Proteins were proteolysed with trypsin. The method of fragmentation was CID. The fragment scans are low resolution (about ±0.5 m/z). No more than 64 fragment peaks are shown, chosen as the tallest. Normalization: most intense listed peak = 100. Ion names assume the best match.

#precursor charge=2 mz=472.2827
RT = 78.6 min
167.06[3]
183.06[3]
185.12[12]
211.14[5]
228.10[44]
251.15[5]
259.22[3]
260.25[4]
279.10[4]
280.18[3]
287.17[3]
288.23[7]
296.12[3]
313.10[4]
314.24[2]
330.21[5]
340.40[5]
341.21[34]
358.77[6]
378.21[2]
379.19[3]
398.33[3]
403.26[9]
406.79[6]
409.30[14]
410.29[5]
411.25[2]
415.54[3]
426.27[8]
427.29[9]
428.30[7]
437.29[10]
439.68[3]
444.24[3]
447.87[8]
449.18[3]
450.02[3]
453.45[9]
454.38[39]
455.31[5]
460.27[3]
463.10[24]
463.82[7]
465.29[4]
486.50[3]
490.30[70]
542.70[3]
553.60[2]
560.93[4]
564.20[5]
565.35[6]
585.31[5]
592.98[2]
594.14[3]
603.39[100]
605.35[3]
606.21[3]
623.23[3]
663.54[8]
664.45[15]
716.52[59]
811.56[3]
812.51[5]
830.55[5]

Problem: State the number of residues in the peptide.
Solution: The peptide is 8 residues long.

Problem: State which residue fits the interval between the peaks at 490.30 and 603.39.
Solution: For a gap of 113.09, the match is leucine or isoleucine (L/I), with residue mass 113.08.

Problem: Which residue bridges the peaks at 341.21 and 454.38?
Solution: Gap 113.17: leucine or isoleucine (L/I), residue mass 113.08.

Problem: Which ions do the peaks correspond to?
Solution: 211.14 -> b2-NH3 | 228.10 -> b2 | 288.23 -> y2 | 341.21 -> b3 | 403.26 -> y3 | 426.27 -> a4 | 437.29 -> b4-NH3 | 454.38 -> b4 | 455.31 -> b4 isotope | 463.10 -> parent-H2O 2+ | 490.30 -> y4 | 603.39 -> y5 | 716.52 -> y6 | 830.55 -> y7

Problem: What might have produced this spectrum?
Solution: {"LNIISDRL": "99%"}

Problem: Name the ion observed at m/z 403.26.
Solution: The ion at m/z 403.26 is y3, corresponding to the last 3 residues (DRL), charge 1+.